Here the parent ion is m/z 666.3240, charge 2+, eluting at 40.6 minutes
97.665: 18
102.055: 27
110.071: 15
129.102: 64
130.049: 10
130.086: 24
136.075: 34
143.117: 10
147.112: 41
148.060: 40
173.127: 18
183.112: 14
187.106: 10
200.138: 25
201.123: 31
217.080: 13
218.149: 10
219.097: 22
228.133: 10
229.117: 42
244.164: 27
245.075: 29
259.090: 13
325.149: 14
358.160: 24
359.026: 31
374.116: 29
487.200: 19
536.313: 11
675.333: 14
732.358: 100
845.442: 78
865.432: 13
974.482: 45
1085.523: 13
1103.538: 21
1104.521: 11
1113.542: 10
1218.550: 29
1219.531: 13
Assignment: LDEELGARGTAAE, confident
Theoretical neutral mass: 1330.6365 Da
Error: -2.3 ppm
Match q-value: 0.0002
Observed mass: 1330.633 Da
Explained peaks:
| m/z | ion |
|---|---|
| 148.060 | y1 |
| 219.097 | y2 |
| 675.333 | y7 |
| 732.358 | y8 |
| 845.442 | y9 |
| 974.482 | y10 |
| 1103.538 | y11 |
| 1218.550 | y12 |
| 229.117 | b2 |
| 358.160 | b3 |
| 487.200 | b4 |
| 1113.542 | b11 |
| 130.049 | y1-18 |
| 1085.523 | y11-18 |
| 201.123 | a2 |
| 217.080 | internal DE-28 |
| 245.075 | internal DE |
| 259.090 | internal EE |
| 374.116 | internal DEE |
| 102.055 | immonium E |

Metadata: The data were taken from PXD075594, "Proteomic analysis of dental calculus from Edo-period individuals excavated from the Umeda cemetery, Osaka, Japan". Calculus (<10 mg) decalcified with EDTA (Tryps-IN protocol); EDTA supernatant and washed pellet fractions digested with trypsin and Lys-C, C18 StageTip cleanup; LC-MS/MS on Orbitrap Q Exactive Plus. Sample details: organism: Homo sapiens; material: dental calculus (archaeological). The digestion used trypsin. MS2 spectra: HCD, acquired on Q Exactive Plus.